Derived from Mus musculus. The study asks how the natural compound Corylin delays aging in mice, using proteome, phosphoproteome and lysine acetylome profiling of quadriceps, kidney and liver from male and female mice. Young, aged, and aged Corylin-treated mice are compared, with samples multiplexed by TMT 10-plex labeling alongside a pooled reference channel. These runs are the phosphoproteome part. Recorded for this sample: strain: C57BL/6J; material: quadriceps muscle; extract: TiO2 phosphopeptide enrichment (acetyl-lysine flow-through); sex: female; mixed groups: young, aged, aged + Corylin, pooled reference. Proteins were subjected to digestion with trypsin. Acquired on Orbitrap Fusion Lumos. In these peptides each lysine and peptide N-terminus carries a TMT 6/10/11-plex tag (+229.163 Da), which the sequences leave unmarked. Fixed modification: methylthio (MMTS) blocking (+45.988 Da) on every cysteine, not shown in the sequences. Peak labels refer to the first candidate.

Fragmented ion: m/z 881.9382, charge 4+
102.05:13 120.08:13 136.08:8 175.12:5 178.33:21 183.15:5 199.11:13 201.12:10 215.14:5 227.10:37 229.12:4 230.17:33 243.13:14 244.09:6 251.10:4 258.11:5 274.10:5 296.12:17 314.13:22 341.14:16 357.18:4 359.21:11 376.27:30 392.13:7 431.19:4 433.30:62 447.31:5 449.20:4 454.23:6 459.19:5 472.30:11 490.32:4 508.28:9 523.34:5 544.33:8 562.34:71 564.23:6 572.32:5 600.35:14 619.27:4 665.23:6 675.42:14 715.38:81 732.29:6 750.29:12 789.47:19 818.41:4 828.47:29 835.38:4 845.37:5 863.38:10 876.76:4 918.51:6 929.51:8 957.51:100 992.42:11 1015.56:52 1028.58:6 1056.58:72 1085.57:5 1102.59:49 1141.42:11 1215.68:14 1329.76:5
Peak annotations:
376.27 y1
433.30 y2
562.34 y3
675.42 y4
789.47 y5
918.51 y6
1015.56 y7
508.28 y7 2+
1102.59 y8
1215.68 y9
359.21 b1
472.30 b2
600.35 b3
715.38 b4
828.47 b5
957.51 b6
1056.58 b7
544.33 y3-H2O
1085.57 y8-NH3
929.51 a6
1028.58 a7
199.11 internal-PE-CO
201.12 internal-IS
215.14 internal-IE-CO
227.10 internal-PE
229.12 internal-DI
243.13 internal-IE
244.09 internal-QD
251.10 internal-SY
274.10 internal-SGE
296.12 internal-PES-H2O
314.13 internal-PES
341.14 internal-PEN
357.18 internal-LQD
392.13 internal-LEC
454.23 internal-PENI
564.23 internal-PESYS
102.05 imm. E
136.08 imm. Y
230.17 whole tag
Candidate peptides:
  ELQDIEVPESYSGELECIISPENIEGK | 0.99
Molecular formula: C147[13C]8H248N32[15N]2O54S2; Calculated monoisotopic mass: 3523.7356 Da; Mass error: -3.4 ppm; Matched intensity: 85%; Bond coverage: 16 of 26; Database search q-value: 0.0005; Organism: Mus musculus; Order not fixed by the main ion series: P8-I18